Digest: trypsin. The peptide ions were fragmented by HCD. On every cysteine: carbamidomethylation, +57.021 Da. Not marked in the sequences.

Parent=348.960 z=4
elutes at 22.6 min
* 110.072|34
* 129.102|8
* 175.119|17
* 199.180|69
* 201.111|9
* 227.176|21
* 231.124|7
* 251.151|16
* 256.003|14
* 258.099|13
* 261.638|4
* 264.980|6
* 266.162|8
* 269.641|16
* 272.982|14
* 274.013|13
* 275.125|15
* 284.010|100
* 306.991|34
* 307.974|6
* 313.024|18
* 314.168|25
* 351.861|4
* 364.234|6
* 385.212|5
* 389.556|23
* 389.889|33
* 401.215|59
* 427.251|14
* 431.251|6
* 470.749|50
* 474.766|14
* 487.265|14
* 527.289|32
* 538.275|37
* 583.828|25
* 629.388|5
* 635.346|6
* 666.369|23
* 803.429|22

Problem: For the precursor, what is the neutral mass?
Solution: 1391.811 Da [(m/z − 1.00728) × 4].

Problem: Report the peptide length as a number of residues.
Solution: 11 residues.

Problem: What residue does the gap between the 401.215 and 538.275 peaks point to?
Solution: It works out to 137.060, which fits histidine (H) (residue mass 137.059).

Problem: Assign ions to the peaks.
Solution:
mz,ion
175.119,y1
401.215,y3
201.111,y3 2+
538.275,y4
269.641,y4 2+
666.369,y5
803.429,y6
470.749,y7 2+
314.168,y7 3+
527.289,y8 2+
351.861,y8 3+
583.828,y9 2+
389.556,y9 3+
427.251,y10 3+
227.176,b2
364.234,b6 2+
199.180,a2
251.151,internal LH
266.162,internal HK
275.125,internal HH
110.072,H immonium

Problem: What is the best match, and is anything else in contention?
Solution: LILLHHKHPER [confident, 99%]

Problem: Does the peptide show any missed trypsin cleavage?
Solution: The missed-cleavage count is 1, with no cut after K7.

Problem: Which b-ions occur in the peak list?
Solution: b2 and b6.

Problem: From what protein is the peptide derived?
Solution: AT-rich interactive domain-containing protein 1A (ARID1A, O14497), residues 2014 to 2024.